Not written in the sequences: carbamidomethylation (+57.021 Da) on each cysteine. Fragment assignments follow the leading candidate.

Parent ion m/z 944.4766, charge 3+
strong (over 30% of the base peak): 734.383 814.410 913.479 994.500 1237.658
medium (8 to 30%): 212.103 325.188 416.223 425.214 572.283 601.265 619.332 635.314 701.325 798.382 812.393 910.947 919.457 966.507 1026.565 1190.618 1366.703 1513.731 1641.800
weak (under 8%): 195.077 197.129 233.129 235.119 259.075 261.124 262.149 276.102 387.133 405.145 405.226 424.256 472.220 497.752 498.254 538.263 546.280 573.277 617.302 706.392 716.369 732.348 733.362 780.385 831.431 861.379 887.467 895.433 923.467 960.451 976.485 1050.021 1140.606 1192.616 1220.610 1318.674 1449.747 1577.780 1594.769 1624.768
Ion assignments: 262.149 (y2), 425.214 (y3), 572.283 (y4), 701.325 (y5), 814.410 (y6), 913.479 (y7), 1026.565 (y8), 1140.606 (y9), 1237.658 (y10), 619.332 (y10^2), 1366.703 (y11), 1513.731 (y12), 1641.800 (y13), 919.457 (y15^2), 197.129 (b2), 405.226 (b4), 635.314 (b6), 734.383 (b7), 831.431 (b8), 416.223 (b8^2), 994.500 (b9), 497.752 (b9^2), 546.280 (b10^2), 1190.618 (b11), 1318.674 (b12), 733.362 (b13^2), 1594.769 (b14), 1449.747 (y12-CH4SO), 1624.768 (y13-NH3), 812.393 (y13-H2O^2), 887.467 (y15-CH4SO^2), 910.947 (y15-NH3^2), 617.302 (b6-H2O), 716.369 (b7-H2O), 976.485 (b9-H2O), 706.392 (a7), 966.507 (a9), 212.103 (int. PN), 233.129 (int. PY-CO), 235.119 (int. PH), 261.124 (int. PY), 276.102 (int. QM[Oxidation]), 325.188 (int. PVQ), 387.133 (int. QM[Oxidation]E-H2O), 405.145 (int. QM[Oxidation]E), 424.256 (int. PNLV), 472.220 (int. PVQM[Oxidation]), 601.265 (int. PVQM[Oxidation]E), 498.254 (b9^2 13C)
Best hit: VPHATEVPYPVQM[Oxidation]EPNLVIEFYSR (almost certain, 99%)
PTMs: oxidation on M13; Elemental formula: C130H195N31O38S; Theoretical neutral mass: 2830.4000 Da; Explained intensity: 90%; Bonds covered: 19 of 23; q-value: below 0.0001; Precursor neutral mass: 2830.408 Da; Stretches of unproven order: V1-P2, H3-A4, T5-E6, S23-R24

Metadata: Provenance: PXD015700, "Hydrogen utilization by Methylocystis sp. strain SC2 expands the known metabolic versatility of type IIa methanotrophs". The specimen is from Methylocystis hydrogenophila. Recorded for this sample: strain: SC2; material: cells. The peptides come from proteins digested with trypsin. Tandem mass spectra were obtained on Q Exactive.